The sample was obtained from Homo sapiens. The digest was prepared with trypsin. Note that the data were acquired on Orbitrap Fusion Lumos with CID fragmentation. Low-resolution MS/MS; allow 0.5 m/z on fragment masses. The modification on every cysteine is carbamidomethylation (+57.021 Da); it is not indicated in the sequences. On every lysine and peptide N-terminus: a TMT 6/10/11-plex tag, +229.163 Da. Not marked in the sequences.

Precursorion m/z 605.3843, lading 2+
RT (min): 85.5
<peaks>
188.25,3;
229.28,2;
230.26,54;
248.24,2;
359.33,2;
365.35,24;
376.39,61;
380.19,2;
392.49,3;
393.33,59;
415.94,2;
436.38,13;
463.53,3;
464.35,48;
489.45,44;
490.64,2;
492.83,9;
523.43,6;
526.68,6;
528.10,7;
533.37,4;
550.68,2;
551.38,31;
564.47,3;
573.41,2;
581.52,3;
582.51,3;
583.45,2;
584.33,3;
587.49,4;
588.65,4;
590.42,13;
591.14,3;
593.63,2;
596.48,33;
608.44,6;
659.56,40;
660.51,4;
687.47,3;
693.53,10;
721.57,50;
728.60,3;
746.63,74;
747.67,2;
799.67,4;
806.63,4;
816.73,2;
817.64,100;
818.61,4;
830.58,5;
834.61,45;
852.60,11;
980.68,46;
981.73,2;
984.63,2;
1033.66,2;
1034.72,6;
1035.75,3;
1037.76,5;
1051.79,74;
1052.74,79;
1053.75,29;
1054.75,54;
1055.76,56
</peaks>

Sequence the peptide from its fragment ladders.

With m/z 605.3843 and charge 2+, the precursor has a neutral mass of 1208.754 Da.

From a start of water plus a proton (19.018), the y ions read from the C-terminal end:
y1 376.39: +357.37 = K(+229.16)
y2 489.45: +113.06 = L/I
y4 659.56: +170.11 = a gap that could be A + V, or G + L/I
y5 746.63: +87.07 = S
y6 817.64: +71.01 = A
From: last y ion; to: whole peptide (MH+); difference: 392.12 = Y with the terminal +229.16

We read the b series from the N-terminus, starting from a proton (1.007):
b1 393.33: +392.32 = Y with the terminal +229.16
b2 464.35: +71.02 = A
b3 551.38: +87.03 = S
b4 608.44: +57.06 = G
b5 721.57: +113.13 = L/I
b6 834.61: +113.04 = L/I
Taking water and the last b ion from MH+ leaves 357.14 = K(+229.16)

The matched peptide reads YASGLLK and has a calculated mass of 1208.753 Da. The masses do not tell L from I, so that choice is not read from the ladders.

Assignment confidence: firm
Fragment assignments:
817.64 → y6
746.63 → y5
376.39 → y1
393.33 → b1
721.57 → b5
464.35 → b2
834.61 → b6
489.45 → y2
659.56 → y4
596.48 → precursor-H2O²⁺
551.38 → b3
365.35 → a1
590.42 → b4-H2O
436.38 → a2
693.53 → a5
523.43 → a3
608.44 → b4
660.51 → y4 13C
818.61 → y6 13C
806.63 → a6
533.37 → b3-H2O
799.67 → y6-H2O
728.60 → y5-H2O
747.67 → y5 13C
490.64 → y2 13C
359.33 → y1-NH3